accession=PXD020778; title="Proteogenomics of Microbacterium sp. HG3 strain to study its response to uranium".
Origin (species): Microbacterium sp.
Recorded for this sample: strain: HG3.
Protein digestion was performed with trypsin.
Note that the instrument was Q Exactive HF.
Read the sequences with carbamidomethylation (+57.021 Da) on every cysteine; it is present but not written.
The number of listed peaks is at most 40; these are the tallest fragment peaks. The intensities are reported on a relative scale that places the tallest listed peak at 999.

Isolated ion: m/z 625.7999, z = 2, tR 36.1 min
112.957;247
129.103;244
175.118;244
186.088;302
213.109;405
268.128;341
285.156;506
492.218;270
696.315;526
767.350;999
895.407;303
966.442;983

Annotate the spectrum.
y(1) (175.118); b(2) (186.088); b(3)-NH3 (268.128); b(3) (285.156); y(4) (492.218); y(6) (696.315); y(7) (767.350); y(8) (895.407); y(9) (966.442)

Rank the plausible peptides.
QGVAQAGFEMGR - 99%

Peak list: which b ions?
b2 and b3.

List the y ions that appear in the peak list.
y1, y4, y6, y7, y8 and y9.